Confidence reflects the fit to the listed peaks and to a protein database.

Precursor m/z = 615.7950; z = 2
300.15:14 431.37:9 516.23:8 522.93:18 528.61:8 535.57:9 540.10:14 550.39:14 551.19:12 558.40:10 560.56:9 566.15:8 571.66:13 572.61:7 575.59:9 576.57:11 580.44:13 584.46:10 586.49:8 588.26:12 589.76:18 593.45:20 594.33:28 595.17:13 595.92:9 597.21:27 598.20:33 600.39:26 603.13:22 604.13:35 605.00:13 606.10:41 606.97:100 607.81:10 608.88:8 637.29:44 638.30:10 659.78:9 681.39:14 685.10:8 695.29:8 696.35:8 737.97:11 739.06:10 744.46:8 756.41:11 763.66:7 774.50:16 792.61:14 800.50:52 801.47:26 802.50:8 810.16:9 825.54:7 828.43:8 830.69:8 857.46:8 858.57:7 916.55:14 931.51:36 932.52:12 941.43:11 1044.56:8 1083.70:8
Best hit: GEIMYSFLDR, probability 99%
Mods: none; Molecular formula: C55H83N13O17S; Precursor mass error: +0.3 ppm; Explained intensity: 41%; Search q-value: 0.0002; Protein's organism: Ceratopteris richardii; Neutral mass: 1229.575 Da
Peaks accounted for:
300.15 14 b3
431.37 9 b4
516.23 8 n/a
522.93 18 y8²⁺
528.61 8 n/a
535.57 9 n/a
540.10 14 n/a
550.39 14 y4
551.19 12 n/a
558.40 10 n/a
560.56 9 n/a
566.15 8 n/a
571.66 13 n/a
572.61 7 n/a
575.59 9 n/a
576.57 11 n/a
580.44 13 n/a
584.46 10 n/a
586.49 8 n/a
588.26 12 n/a
589.76 18 n/a
593.45 20 n/a
594.33 28 b5
595.17 13 b5 iso1
595.92 9 n/a
597.21 27 n/a
598.20 33 n/a
600.39 26 n/a
603.13 22 n/a
604.13 35 n/a
605.00 13 n/a
606.10 41 n/a
606.97 100 parent-H2O²⁺
607.81 10 n/a
608.88 8 n/a
637.29 44 y5
638.30 10 y5 iso1
659.78 9 n/a
681.39 14 b6
685.10 8 n/a
695.29 8 n/a
696.35 8 n/a
737.97 11 n/a
739.06 10 n/a
744.46 8 n/a
756.41 11 n/a
763.66 7 n/a
774.50 16 n/a
792.61 14 n/a
800.50 52 y6
801.47 26 y6 iso1
802.50 8 n/a
810.16 9 n/a
825.54 7 n/a
828.43 8 b7
830.69 8 n/a
857.46 8 n/a
858.57 7 n/a
916.55 14 n/a
931.51 36 y7
932.52 12 y7 iso1
941.43 11 b8
1044.56 8 y8
1083.70 8 n/a

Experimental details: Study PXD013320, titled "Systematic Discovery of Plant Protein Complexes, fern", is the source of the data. Sample: Ceratopteris richardii. Conditions of this sample: run type: fraction series; material: frond extract; extract: native extract, size exclusion chromatography. Protein digestion was performed with trypsin. Acquired on Orbitrap Fusion. Fragment tolerance: 0.5 m/z.